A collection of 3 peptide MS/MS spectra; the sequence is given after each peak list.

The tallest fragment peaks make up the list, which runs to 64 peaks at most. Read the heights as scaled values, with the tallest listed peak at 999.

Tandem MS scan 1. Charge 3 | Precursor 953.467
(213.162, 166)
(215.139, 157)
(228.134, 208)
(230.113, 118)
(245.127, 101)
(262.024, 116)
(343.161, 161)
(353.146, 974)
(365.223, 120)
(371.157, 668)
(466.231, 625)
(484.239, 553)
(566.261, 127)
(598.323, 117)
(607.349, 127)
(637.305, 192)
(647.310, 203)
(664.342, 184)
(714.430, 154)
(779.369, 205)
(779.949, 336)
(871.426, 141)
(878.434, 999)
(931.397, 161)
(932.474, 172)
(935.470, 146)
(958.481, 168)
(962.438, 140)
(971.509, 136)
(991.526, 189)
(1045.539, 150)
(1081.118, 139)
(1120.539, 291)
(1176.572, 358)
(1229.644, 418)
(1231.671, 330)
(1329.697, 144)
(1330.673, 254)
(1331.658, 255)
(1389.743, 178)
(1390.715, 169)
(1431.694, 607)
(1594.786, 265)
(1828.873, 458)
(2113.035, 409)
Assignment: (pyro)-QSATLYVGNLSFYTTEEQVHELFAK, 90%
Peaks accounted for:
(213.162, 166) "unknown"
(215.139, 157) "internal TL"
(228.134, 208) "internal NL"
(230.113, 118) "unknown"
(245.127, 101) "unknown"
(262.024, 116) "unknown"
(343.161, 161) "a4"
(353.146, 974) "b4-H2O"
(365.223, 120) "y3"
(371.157, 668) "b4"
(466.231, 625) "b5-H2O"
(484.239, 553) "b5"
(566.261, 127) "unknown"
(598.323, 117) "unknown"
(607.349, 127) "y5"
(637.305, 192) "unknown"
(647.310, 203) "b6"
(664.342, 184) "unknown"
(714.430, 154) "unknown"
(779.369, 205) "unknown"
(779.949, 336) "unknown"
(871.426, 141) "y14²⁺"
(878.434, 999) "unknown"
(931.397, 161) "unknown"
(932.474, 172) "unknown"
(935.470, 146) "unknown"
(958.481, 168) "unknown"
(962.438, 140) "unknown"
(971.509, 136) "unknown"
(991.526, 189) "unknown"
(1045.539, 150) "unknown"
(1081.118, 139) "unknown"
(1120.539, 291) "unknown"
(1176.572, 358) "unknown"
(1229.644, 418) "y10"
(1231.671, 330) "unknown"
(1329.697, 144) "unknown"
(1330.673, 254) "y11"
(1331.658, 255) "unknown"
(1389.743, 178) "unknown"
(1390.715, 169) "unknown"
(1431.694, 607) "y12"
(1594.786, 265) "y13"
(1828.873, 458) "y15"
(2113.035, 409) "y18"

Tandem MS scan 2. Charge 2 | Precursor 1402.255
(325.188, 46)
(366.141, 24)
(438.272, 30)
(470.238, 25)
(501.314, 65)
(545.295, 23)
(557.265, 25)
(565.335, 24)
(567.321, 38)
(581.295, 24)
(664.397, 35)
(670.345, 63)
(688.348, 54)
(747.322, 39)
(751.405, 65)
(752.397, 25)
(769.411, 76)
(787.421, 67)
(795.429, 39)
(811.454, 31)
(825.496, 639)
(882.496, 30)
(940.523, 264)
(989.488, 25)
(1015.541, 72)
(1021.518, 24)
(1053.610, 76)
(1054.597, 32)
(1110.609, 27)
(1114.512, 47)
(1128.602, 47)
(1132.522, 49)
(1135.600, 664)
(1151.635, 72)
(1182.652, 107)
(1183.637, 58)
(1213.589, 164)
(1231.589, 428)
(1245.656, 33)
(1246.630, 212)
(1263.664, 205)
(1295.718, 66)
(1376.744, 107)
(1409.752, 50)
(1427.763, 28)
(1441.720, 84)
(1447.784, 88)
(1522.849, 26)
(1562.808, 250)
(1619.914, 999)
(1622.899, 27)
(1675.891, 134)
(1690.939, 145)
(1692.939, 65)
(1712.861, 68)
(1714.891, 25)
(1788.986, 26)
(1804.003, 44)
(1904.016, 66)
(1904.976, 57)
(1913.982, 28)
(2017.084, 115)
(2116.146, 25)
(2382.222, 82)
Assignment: EISSSLAVLDLIDAIQPSSINYDLVK, 90%
Peaks accounted for:
(325.188, 46) "unknown"
(366.141, 24) "unknown"
(438.272, 30) "unknown"
(470.238, 25) "unknown"
(501.314, 65) "unknown"
(545.295, 23) "unknown"
(557.265, 25) "unknown"
(565.335, 24) "unknown"
(567.321, 38) "unknown"
(581.295, 24) "unknown"
(664.397, 35) "unknown"
(670.345, 63) "b7-H2O"
(688.348, 54) "b7"
(747.322, 39) "unknown"
(751.405, 65) "y6"
(752.397, 25) "unknown"
(769.411, 76) "b8-H2O"
(787.421, 67) "b8"
(795.429, 39) "unknown"
(811.454, 31) "unknown"
(825.496, 639) "unknown"
(882.496, 30) "b9-H2O"
(940.523, 264) "unknown"
(989.488, 25) "unknown"
(1015.541, 72) "b10"
(1021.518, 24) "y9-NH3"
(1053.610, 76) "unknown"
(1054.597, 32) "unknown"
(1110.609, 27) "b11-H2O"
(1114.512, 47) "unknown"
(1128.602, 47) "b11"
(1132.522, 49) "unknown"
(1135.600, 664) "y10"
(1151.635, 72) "unknown"
(1182.652, 107) "unknown"
(1183.637, 58) "unknown"
(1213.589, 164) "unknown"
(1231.589, 428) "unknown"
(1245.656, 33) "y11-H2O"
(1246.630, 212) "y11-NH3"
(1263.664, 205) "y11"
(1295.718, 66) "unknown"
(1376.744, 107) "y12"
(1409.752, 50) "b14-H2O"
(1427.763, 28) "b14"
(1441.720, 84) "unknown"
(1447.784, 88) "y13"
(1522.849, 26) "b15-H2O"
(1562.808, 250) "y14"
(1619.914, 999) "unknown"
(1622.899, 27) "unknown"
(1675.891, 134) "y15"
(1690.939, 145) "unknown"
(1692.939, 65) "unknown"
(1712.861, 68) "unknown"
(1714.891, 25) "unknown"
(1788.986, 26) "y16"
(1804.003, 44) "unknown"
(1904.016, 66) "y17"
(1904.976, 57) "unknown"
(1913.982, 28) "unknown"
(2017.084, 115) "y18"
(2116.146, 25) "y19"
(2382.222, 82) "unknown"

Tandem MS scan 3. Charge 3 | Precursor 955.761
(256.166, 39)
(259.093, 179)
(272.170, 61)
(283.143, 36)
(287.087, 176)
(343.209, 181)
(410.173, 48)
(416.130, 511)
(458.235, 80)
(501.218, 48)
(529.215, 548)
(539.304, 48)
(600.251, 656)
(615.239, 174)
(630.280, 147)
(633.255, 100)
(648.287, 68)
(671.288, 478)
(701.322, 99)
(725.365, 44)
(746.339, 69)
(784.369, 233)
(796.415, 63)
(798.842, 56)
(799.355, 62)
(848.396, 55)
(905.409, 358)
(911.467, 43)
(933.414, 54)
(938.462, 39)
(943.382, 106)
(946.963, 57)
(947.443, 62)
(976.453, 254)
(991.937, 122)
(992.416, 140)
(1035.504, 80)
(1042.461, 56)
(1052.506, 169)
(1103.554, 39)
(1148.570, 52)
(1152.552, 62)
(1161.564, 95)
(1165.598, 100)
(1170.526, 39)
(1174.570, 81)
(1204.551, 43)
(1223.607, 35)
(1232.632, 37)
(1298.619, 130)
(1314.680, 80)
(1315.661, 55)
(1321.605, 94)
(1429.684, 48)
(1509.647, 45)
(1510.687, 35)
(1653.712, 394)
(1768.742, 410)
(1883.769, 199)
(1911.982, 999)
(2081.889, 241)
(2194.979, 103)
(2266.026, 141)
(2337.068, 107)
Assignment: (ac)-DEEIAALVVDNGSGM(ox)C(cam)K(ac)AGFAGDDAPR, 99%
Peaks accounted for:
(256.166, 39) "internal IAA"
(259.093, 179) "a2"
(272.170, 61) "y2"
(283.143, 36) "unknown"
(287.087, 176) "b2"
(343.209, 181) "y3"
(410.173, 48) "unknown"
(416.130, 511) "b3"
(458.235, 80) "y4"
(501.218, 48) "a4"
(529.215, 548) "b4"
(539.304, 48) "unknown"
(600.251, 656) "b5"
(615.239, 174) "unknown"
(630.280, 147) "y6"
(633.255, 100) "unknown"
(648.287, 68) "unknown"
(671.288, 478) "b6"
(701.322, 99) "y7"
(725.365, 44) "unknown"
(746.339, 69) "unknown"
(784.369, 233) "b7"
(796.415, 63) "unknown"
(798.842, 56) "unknown"
(799.355, 62) "unknown"
(848.396, 55) "y8"
(905.409, 358) "y9"
(911.467, 43) "unknown"
(933.414, 54) "unknown"
(938.462, 39) "unknown"
(943.382, 106) "unknown"
(946.963, 57) "unknown"
(947.443, 62) "unknown"
(976.453, 254) "y10"
(991.937, 122) "y19²⁺"
(992.416, 140) "unknown"
(1035.504, 80) "unknown"
(1042.461, 56) "unknown"
(1052.506, 169) "unknown"
(1103.554, 39) "unknown"
(1148.570, 52) "unknown"
(1152.552, 62) "unknown"
(1161.564, 95) "unknown"
(1165.598, 100) "unknown"
(1170.526, 39) "unknown"
(1174.570, 81) "unknown"
(1204.551, 43) "unknown"
(1223.607, 35) "unknown"
(1232.632, 37) "unknown"
(1298.619, 130) "unknown"
(1314.680, 80) "unknown"
(1315.661, 55) "unknown"
(1321.605, 94) "unknown"
(1429.684, 48) "unknown"
(1509.647, 45) "unknown"
(1510.687, 35) "unknown"
(1653.712, 394) "unknown"
(1768.742, 410) "y17"
(1883.769, 199) "y18"
(1911.982, 999) "unknown"
(2081.889, 241) "y20"
(2194.979, 103) "y21"
(2266.026, 141) "y22"
(2337.068, 107) "y23"

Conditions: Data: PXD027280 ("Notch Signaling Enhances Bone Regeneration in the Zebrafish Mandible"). Sample source (organism): Danio rerio. Enzyme used for proteolysis: trypsin. These spectra were measured on Q Exactive HF. Charge deconvolution was applied to those fragments whose charge was readable.